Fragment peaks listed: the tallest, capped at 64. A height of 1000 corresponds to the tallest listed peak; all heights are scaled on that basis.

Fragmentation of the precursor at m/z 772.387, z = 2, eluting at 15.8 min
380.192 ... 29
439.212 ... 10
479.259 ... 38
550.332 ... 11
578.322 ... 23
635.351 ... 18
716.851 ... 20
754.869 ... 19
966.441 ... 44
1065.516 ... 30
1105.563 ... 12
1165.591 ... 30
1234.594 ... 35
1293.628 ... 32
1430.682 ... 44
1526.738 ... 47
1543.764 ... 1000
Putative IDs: {"LHEVVGENNIEYK": "99%"}
Mods: none
Formula: C68H106N18O23
Theoretical neutral mass: 1542.7678 Da
Explained intensity: 92%
Bond coverage: 8 of 12
Measured neutral mass: 1542.759 Da
Cleavage: one end was not made by the enzyme
Order not fixed by the main ion series: E7-I10, Y12-K13
Annotated peaks:
| m/z | ion |
|---|---|
| 439.212 | y3 |
| 966.441 | y8 |
| 1065.516 | y9 |
| 1293.628 | y11 |
| 1430.682 | y12 |
| 380.192 | b3 |
| 479.259 | b4 |
| 578.322 | b5 |
| 635.351 | b6 |
| 1105.563 | b10 |
| 1234.594 | b11 |
| 550.332 | a5 |
| 1543.764 | precursor |

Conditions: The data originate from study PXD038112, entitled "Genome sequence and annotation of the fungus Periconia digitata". Organism: Periconia digitata. Recorded for this sample: strain: Y3 (CNCM I-4278); material: mycelium. The proteins had been digested by trypsin. These spectra were measured on timsTOF Pro.